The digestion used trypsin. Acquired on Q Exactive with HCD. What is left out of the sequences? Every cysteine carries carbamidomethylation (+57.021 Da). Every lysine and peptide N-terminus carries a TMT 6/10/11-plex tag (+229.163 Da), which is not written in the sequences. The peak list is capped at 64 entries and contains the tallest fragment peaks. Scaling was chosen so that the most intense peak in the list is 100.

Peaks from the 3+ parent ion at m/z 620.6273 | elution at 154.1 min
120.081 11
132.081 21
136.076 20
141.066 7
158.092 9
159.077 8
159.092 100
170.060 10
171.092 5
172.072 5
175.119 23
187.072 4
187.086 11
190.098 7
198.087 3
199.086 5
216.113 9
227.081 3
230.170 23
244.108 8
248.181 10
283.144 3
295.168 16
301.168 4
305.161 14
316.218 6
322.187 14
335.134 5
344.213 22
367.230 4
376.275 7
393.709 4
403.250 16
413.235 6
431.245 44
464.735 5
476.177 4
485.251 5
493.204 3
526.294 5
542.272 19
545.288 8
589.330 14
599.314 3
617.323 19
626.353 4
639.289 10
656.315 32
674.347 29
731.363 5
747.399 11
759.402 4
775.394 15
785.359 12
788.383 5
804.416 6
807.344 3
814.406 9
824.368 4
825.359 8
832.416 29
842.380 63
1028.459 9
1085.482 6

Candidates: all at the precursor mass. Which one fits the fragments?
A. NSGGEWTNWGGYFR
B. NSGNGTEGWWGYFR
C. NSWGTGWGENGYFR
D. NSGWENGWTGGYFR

Answer: C
How many b and y ions match? 8 for A, 6 for B, 15 for C and 7 for D.

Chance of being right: 99%
Explained peaks:
- immonium F, 120.081
- immonium Y, 136.076
- int. GT-H2O, 141.066
- y1-NH3, 158.092
- int. GT, 159.077
- immonium W, 159.092
- int. NG, 172.072
- y1, 175.119
- int. GE, 187.072
- int. WG-CO, 216.113
- tag ion, 230.170
- int. WG, 244.108
- y2-NH3, 305.161
- a1, 316.218
- y2, 322.187
- int. NGY, 335.134
- b1, 344.213
- a2, 403.250
- b2-H2O, 413.235
- b2, 431.245
- y3, 485.251
- y4, 542.272
- a3, 589.330
- b3-H2O, 599.314
- b3, 617.323
- y5-NH3, 639.289
- y5, 656.315
- b4, 674.347
- a5, 747.399
- b5, 775.394
- y6, 785.359
- a6, 804.416
- b6-H2O, 814.406
- y7-H2O, 824.368
- y7-NH3, 825.359
- b6, 832.416
- y7, 842.380
- y8, 1028.459
- y9, 1085.482